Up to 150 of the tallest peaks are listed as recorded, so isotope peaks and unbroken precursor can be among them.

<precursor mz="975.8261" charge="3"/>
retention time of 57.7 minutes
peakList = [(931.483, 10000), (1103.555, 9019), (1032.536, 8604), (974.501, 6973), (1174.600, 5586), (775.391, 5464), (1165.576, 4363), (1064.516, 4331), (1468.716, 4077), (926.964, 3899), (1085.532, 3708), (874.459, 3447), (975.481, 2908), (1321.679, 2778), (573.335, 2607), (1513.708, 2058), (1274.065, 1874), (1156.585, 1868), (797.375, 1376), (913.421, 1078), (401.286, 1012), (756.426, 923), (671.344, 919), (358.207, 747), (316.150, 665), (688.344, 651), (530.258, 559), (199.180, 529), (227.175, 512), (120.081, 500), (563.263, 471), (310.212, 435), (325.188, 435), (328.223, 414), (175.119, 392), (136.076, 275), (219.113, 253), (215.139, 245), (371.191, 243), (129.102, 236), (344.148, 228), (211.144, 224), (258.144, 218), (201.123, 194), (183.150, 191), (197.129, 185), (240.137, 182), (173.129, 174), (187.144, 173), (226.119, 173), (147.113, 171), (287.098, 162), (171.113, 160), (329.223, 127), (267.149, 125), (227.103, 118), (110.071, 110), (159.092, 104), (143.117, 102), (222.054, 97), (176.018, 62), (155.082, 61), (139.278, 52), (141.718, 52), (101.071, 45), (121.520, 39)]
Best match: ILTIDDLC[Carbamidomethyl]KGNDVFFAATGVSDGDLLR [0.99]
Modifications: carbamidomethylation on C8
Share of listed intensity explained: 60%
Backbone bonds with an ion: 13 of 26
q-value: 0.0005
Protein: Fructose-bisphosphatase (PPAR00522_LOCUS13262, A0A7S0V5S2)
Order not fixed by the main ion series: I4-V13, S21-D22, G23-D24
Matched peaks: [(120.081, "imm(F)"), (175.119, "y(1)"), (187.144, "internal-LT-CO"), (197.129, "internal-LT-H2O"), (199.180, "a(2)"), (215.139, "internal-LT"), (219.113, "internal-FA"), (227.175, "b(2)"), (258.144, "internal-TGV"), (287.098, "internal-GND"), (310.212, "b(3)-H2O"), (328.223, "b(3)"), (329.223, "b(3)+i"), (344.148, "internal-IDD"), (401.286, "y(3)"), (573.335, "y(5)"), (671.344, "y(6)-NH3"), (775.391, "y(7)"), (874.459, "y(8)"), (931.483, "y(9)"), (1032.536, "y(10)"), (1103.555, "y(11)"), (1156.585, "y(12)-H2O"), (1174.600, "y(12)"), (1321.679, "y(13)"), (1468.716, "y(14)")]

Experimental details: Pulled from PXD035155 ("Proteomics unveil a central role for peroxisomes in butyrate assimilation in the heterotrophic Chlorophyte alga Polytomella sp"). Organism(s): Polytomella sp. SAG 198.80. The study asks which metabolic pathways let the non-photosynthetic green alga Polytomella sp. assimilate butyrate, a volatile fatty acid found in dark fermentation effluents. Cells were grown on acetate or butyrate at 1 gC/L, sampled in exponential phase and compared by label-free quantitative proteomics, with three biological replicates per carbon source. Conditions of this sample: strain: SAG 198.80; material: cells; medium: HAP medium with acetate (1 gC/L); time: exponential growth phase. Protein cleavage by trypsin. Which instrument? Q Exactive HF.